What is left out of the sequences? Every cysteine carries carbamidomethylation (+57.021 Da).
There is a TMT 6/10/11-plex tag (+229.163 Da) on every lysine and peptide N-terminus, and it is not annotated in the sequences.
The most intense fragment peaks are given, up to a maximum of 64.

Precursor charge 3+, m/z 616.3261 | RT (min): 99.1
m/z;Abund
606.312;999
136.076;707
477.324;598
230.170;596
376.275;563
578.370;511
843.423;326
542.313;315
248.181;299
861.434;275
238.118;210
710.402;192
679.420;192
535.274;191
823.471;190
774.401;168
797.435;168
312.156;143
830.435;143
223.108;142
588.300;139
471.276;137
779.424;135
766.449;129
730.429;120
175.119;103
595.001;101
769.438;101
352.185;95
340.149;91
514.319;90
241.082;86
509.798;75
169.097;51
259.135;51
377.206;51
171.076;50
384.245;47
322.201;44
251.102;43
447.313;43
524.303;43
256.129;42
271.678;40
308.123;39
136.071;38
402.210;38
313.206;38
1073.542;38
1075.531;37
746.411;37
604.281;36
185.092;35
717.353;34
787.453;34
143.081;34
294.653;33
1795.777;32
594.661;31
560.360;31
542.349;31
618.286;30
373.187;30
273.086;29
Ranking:
1. M(+15.99)ASAPASYGSTTTK (prob. 99%)
Monoisotopic mass: 1845.9548 Da | Error: +0.9 ppm | Matched intensity: 74% | Cleavages seen: 11 of 13 | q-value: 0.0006
Assigned peaks: 376.275 = y1, 477.324 = y2, 578.370 = y3, 679.420 = y4, 766.449 = y5, 823.471 = y6, 377.206 = b1, 535.274 = b3, 606.312 = b4, 774.401 = b6, 861.434 = b7, 560.360 = y3-H2O, 384.245 = b2-CH4SO, 471.276 = b3-CH4SO, 542.313 = b4-CH4SO, 588.300 = b4-H2O, 710.402 = b6-CH4SO, 797.435 = b7-CH4SO, 843.423 = b7-H2O, 746.411 = a6, 169.097 = int AP, 223.108 = int SY-CO, 238.118 = int SAP-H2O, 251.102 = int SY, 256.129 = int SAP, 308.123 = int SYG, 136.076 = imm Y, 230.170 = tag ion

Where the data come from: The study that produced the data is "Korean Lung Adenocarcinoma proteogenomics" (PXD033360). Source organism: Homo sapiens. Sample details: material: lung tissue; clinical group: never-smoker lung adenocarcinoma without EGFR or ALK alteration; extract: tryptic peptides, high-pH reversed-phase fraction, global proteome; fraction: 16. Enzyme used for proteolysis: trypsin. The instrument in this experiment was Q Exactive; ions were fragmented by HCD.